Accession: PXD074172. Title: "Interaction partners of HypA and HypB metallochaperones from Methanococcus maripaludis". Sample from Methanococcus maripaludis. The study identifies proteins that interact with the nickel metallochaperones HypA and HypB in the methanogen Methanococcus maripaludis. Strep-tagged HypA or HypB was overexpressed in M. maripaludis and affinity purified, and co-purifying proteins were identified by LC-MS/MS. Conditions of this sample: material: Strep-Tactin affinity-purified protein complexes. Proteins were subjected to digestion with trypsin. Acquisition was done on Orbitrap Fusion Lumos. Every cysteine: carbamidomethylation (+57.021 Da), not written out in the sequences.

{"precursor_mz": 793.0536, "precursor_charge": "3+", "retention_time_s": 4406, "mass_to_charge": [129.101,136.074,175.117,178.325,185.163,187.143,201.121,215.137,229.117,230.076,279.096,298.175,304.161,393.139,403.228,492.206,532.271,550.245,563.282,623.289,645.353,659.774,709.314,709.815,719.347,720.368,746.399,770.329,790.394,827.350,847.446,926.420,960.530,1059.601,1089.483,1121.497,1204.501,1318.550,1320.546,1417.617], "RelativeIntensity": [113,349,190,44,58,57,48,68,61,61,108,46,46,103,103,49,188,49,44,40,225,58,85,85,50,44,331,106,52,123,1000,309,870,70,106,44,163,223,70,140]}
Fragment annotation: y1 175.117; y2 304.161; y3 403.228; y4 532.271; y5 645.353; y6 746.399; y7 847.446; y8 960.530; y9 1059.601; b4 550.245; b6 770.329; b7 827.350; b8 926.420; b9 1089.483; b10 1204.501; b11 1318.550; b11^2 659.774; b12 1417.617; b12^2 709.314; internal IT-CO 187.143; internal EV-CO 201.121; internal IT 215.137; internal EV 229.117; internal DN 230.076; internal YD 279.096; internal YDN 393.139; internal VYDN 492.206; imm(Y) 136.074; b12^2 M+1 709.815
Putative peptide: KEEYGYGVYDNVITTLEVER (near certain)
PTMs: none | Calculated monoisotopic mass: 2376.1485 Da | Matched intensity: 90% | Neutral mass: 2376.139 Da